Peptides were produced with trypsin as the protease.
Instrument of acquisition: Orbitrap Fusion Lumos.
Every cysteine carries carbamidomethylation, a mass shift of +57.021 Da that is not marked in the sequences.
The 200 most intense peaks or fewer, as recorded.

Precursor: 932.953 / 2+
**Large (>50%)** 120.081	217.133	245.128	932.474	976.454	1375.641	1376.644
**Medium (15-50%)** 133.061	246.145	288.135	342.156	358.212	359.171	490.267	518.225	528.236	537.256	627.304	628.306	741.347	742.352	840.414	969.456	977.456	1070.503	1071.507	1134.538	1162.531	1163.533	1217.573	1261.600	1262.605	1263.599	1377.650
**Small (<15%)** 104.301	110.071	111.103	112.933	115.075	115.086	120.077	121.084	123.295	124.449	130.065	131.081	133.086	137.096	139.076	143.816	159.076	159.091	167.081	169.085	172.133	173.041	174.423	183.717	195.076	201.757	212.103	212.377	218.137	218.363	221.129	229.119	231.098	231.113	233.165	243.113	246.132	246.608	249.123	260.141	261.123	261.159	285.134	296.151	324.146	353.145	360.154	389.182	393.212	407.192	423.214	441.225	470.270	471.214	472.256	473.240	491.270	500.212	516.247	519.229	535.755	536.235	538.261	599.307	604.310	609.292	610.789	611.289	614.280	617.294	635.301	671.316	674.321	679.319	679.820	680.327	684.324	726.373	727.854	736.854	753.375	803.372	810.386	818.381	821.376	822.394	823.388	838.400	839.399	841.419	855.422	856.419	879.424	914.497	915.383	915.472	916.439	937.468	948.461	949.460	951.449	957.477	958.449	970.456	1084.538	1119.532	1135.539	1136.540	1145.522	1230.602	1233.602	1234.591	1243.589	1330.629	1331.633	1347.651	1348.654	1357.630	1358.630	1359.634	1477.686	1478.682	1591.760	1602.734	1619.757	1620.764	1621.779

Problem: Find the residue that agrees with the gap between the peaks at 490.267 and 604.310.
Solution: Spacing 114.043 -> asparagine (N), residue mass 114.043.

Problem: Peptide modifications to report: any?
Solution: No modification to report.

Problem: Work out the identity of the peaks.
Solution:
  133.061 y_1
  246.145 y_2
  393.212 y_3
  490.267 y_4
  604.310 y_5
  1230.602 y_10
  159.076 b_2
  407.192 b_4
  536.235 b_5
  635.301 b_6
  839.399 b_8
  976.454 b_9
  1162.531 b_10
  1261.600 b_11
  1375.641 b_12
  736.854 b_13²⁺
  1619.757 b_14
  810.386 b_14²⁺
  229.119 y_2-NH3
  472.256 y_4-H2O
  473.240 y_4-NH3
  288.135 b_3-H2O
  389.182 b_4-H2O
  518.225 b_5-H2O
  617.294 b_6-H2O
  674.321 b_7-H2O
  821.376 b_8-H2O
  958.449 b_9-H2O
  1243.589 b_11-H2O
  1357.630 b_12-H2O
  1358.630 b_12-NH3
  679.319 b_12-H2O²⁺
  679.820 b_12-NH3²⁺
  727.854 b_13-H2O²⁺
  1602.734 b_14-NH3
  131.081 a_2
  948.461 a_9
  1134.538 a_10
  1233.602 a_11
  1347.651 a_12
  1591.760 a_14
  212.103 NP internal
  217.133 PF-CO internal
  221.129 TF-CO internal
  231.098 TE internal
  231.113 TF-H2O internal
  233.165 FI-CO internal
  245.128 PF internal
  249.123 TF internal
  261.159 FI internal
  285.134 FH internal
  296.151 HW-CO internal
  324.146 HW internal
  342.156 GFH internal
  358.212 PFI internal
  359.171 NPF internal
  423.214 HWV internal
  441.225 VGFH internal
  471.214 FHW internal
  528.236 GFHW internal
  537.256 HWVN internal
  110.071 imm. H
  120.081 imm. F
  159.091 imm. W
  121.084 imm. F M+1
  218.137 PF-CO internal M+1
  246.132 PF internal M+1
  491.270 y_4 M+1
  519.229 b_5-H2O M+1
  538.261 HWVN internal M+1
  680.327 b_12-NH3²⁺ M+1
  949.460 a_9 M+1
  977.456 b_9 M+1
  1135.539 a_10 M+1
  1136.540 a_10 M+2
  1163.533 b_10 M+1
  1262.605 b_11 M+1
  1263.599 b_11 M+2
  1348.654 a_12 M+1
  1359.634 b_12-NH3 M+1
  1376.644 b_12 M+1
  1377.650 b_12 M+2
  1620.764 b_14 M+1
  1621.779 b_14 M+2

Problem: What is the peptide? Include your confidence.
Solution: GTFTEVGFHWVNPFIN - 99%

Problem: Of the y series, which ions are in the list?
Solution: y1, y2, y3, y4, y5 and y10.

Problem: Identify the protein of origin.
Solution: Band 7 protein (CLI71_06175, A0A2A6EFW7), residues 86 to 101 (other genes whose proteins hold it: 8).

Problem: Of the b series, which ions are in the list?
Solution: b2, b4, b5, b6, b8, b9, b10, b11, b12, b13 and b14.

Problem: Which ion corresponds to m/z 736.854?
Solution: The ion b_13²⁺ gives the peak at m/z 736.854; it corresponds to the first 13 residues (GTFTEVGFHWVNP), charge 2+.